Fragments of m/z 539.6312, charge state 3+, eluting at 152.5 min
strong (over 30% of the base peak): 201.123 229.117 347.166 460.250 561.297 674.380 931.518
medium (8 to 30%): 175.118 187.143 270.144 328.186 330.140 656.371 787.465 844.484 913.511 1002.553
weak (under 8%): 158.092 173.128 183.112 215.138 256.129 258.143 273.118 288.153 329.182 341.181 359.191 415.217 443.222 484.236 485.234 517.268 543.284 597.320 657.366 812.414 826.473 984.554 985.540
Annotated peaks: {"y1-NH3": 158.092, "y1": 175.118, "int(LT-CO)": 187.143, "a2": 201.123, "int(LT)": 215.138, "b2": 229.117, "int(SGL)": 258.143, "int(SSL-H2O)": 270.144, "y2-NH3": 273.118, "int(SSL)": 288.153, "b3": 328.186, "y6-NH3(2+)": 329.182, "y3-NH3": 330.140, "y3": 347.166, "int(SSLA)": 359.191, "b4": 415.217, "y4-NH3": 443.222, "y4": 460.250, "b5-H2O": 484.236, "y5-H2O": 543.284, "y5": 561.297, "b6-H2O": 597.320, "y6-H2O": 656.371, "y6": 674.380, "y7": 787.465, "b9-H2O": 812.414, "y8-H2O": 826.473, "y8": 844.484, "y9-H2O": 913.511, "y9": 931.518, "y10": 1002.553}
Match: DLVSSLASGLLTIGDR - 99%
Modified residues: none
Mass error: -3.9 ppm
Bond coverage: 12 of 15
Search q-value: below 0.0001
Protein's organism: Mytilus edulis

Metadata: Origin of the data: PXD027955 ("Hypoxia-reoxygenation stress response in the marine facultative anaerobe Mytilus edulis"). Sample species: Mytilus edulis. Experimental condition: material: digestive gland mitochondria; extract: phosphoprotein enrichment; treatment: hypoxia-reoxygenation (10 min anoxia, 15 min reoxygenation). Digest: trypsin. The instrument was Q Exactive.